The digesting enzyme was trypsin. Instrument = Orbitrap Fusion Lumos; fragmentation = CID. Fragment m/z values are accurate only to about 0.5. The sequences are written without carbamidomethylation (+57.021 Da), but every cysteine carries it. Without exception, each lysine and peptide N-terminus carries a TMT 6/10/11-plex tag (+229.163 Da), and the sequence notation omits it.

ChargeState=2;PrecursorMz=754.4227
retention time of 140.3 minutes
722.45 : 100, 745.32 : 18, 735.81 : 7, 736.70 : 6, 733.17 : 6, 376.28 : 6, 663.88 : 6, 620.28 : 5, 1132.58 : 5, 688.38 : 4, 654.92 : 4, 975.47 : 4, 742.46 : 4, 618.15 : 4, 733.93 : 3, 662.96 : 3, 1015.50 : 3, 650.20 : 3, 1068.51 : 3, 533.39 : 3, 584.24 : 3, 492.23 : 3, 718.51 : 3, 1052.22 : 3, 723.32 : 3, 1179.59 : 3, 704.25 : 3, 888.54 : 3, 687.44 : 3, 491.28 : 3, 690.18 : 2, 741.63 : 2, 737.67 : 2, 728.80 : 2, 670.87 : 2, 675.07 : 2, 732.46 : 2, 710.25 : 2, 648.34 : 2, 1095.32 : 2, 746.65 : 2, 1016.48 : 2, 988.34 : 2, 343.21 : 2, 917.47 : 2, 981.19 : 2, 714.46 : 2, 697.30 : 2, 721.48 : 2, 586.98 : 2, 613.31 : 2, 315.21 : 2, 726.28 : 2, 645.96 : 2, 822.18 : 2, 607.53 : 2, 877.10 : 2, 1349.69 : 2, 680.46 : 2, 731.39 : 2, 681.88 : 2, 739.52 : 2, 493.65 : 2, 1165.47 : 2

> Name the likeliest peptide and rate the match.
ILAM[+15.9949]VDEDK
Confidence: very high, 99%
Next best: none close

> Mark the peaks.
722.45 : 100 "?", 745.32 : 18 "parent-H2O²⁺", 735.81 : 7 "?", 736.70 : 6 "?", 733.17 : 6 "?", 376.28 : 6 "y1", 663.88 : 6 "?", 620.28 : 5 "y3", 1132.58 : 5 "b8", 688.38 : 4 "?", 654.92 : 4 "?", 975.47 : 4 "?", 742.46 : 4 "?", 618.15 : 4 "?", 733.93 : 3 "?", 662.96 : 3 "?", 1015.50 : 3 "?", 650.20 : 3 "?", 1068.51 : 3 "?", 533.39 : 3 "?", 584.24 : 3 "?", 492.23 : 3 "?", 718.51 : 3 "?", 1052.22 : 3 "?", 723.32 : 3 "?", 1179.59 : 3 "?", 704.25 : 3 "?", 888.54 : 3 "b6", 687.44 : 3 "?", 491.28 : 3 "y2", 690.18 : 2 "?", 741.63 : 2 "?", 737.67 : 2 "?", 728.80 : 2 "?", 670.87 : 2 "?", 675.07 : 2 "?", 732.46 : 2 "?", 710.25 : 2 "?", 648.34 : 2 "?", 1095.32 : 2 "?", 746.65 : 2 "?", 1016.48 : 2 "?", 988.34 : 2 "?", 343.21 : 2 "b1", 917.47 : 2 "?", 981.19 : 2 "?", 714.46 : 2 "?", 697.30 : 2 "?", 721.48 : 2 "?", 586.98 : 2 "?", 613.31 : 2 "?", 315.21 : 2 "?", 726.28 : 2 "?", 645.96 : 2 "?", 822.18 : 2 "?", 607.53 : 2 "?", 877.10 : 2 "?", 1349.69 : 2 "?", 680.46 : 2 "?", 731.39 : 2 "?", 681.88 : 2 "?", 739.52 : 2 "?", 493.65 : 2 "?", 1165.47 : 2 "?"